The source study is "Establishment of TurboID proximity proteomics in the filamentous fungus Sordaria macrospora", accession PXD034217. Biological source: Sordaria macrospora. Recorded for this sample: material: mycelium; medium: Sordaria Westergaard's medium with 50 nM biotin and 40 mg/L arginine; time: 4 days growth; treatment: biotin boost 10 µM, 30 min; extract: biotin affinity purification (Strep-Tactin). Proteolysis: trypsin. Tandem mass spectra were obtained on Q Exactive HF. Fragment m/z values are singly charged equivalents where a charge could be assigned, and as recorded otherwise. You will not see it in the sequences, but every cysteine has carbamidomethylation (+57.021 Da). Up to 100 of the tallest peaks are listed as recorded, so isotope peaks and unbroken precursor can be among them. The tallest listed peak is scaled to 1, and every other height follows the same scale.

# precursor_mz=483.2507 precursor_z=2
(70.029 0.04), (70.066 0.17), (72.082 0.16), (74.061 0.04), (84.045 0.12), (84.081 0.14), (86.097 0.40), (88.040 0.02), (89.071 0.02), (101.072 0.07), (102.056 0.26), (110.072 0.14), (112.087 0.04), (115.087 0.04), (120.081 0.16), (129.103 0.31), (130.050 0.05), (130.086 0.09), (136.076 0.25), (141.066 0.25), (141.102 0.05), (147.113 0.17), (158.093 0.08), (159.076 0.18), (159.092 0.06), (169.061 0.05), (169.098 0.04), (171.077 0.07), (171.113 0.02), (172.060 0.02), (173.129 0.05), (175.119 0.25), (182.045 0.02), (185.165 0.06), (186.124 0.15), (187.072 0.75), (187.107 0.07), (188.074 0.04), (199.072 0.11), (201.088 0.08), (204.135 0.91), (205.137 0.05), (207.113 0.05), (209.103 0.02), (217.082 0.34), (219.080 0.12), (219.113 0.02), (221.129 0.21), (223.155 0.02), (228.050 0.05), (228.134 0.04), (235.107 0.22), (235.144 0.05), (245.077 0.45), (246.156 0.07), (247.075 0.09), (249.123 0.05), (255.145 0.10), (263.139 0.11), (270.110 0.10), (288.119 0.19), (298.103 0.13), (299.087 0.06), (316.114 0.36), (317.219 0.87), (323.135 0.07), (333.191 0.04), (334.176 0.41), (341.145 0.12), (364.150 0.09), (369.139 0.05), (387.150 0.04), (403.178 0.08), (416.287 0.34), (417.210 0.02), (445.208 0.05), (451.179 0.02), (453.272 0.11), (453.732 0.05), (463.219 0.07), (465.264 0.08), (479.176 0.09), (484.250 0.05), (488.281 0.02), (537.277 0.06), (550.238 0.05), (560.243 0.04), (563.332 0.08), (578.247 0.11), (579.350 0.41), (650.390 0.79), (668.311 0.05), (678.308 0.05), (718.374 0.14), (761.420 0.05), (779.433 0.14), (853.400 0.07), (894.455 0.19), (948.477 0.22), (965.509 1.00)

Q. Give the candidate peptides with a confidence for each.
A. ADEAYVIGK [0.99]

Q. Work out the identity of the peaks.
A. y2 at 204.135 | y3 at 317.219 | y6 at 650.390 | b2 at 187.072 | internal DE at 245.077 | internal AYV at 334.176 | y5 at 579.350 | imm. L/I at 86.097 | b3 at 316.114 | y4 at 416.287 | internal DE-CO at 217.082 | y1-H2O at 129.103 | imm. E at 102.056 | imm. Y at 136.076 | internal AY at 235.107 | a3 at 288.119 | y8 at 894.455 | a2 at 159.076 | y1 at 147.113 | imm. V at 72.082 | y2-H2O at 186.124 | y7 at 779.433 | imm. K-NH3 at 84.081 | b3-H2O at 298.103 | imm. E-H2O at 84.045 | internal YV at 263.139 | y1-NH3 at 130.086 | internal DEAY at 479.176 | internal EAY at 364.150 | internal EA at 201.088 | y2-NH3 at 187.107 | internal EAYV at 463.219 | y7-H2O at 761.420 | b2-H2O at 169.061 | y2 M+1 at 205.137 | b4-H2O at 369.139 | internal YV-CO at 235.144 | internal AY-CO at 207.113 | b4 at 387.150 | b2 M+1 at 188.074 | internal IG at 171.113 | imm. D at 88.040

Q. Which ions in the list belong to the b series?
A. b2, b3 and b4.

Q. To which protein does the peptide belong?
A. Pyruvate carboxylase (SMACR_05967, A0A8S8ZUM7), residues 65 to 73.

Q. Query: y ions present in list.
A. y1, y2, y3, y4, y5, y6, y7 and y8.

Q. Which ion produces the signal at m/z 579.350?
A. The signal at m/z 579.350 is annotated y5: the last 5 residues (YVIGK), charge 1+.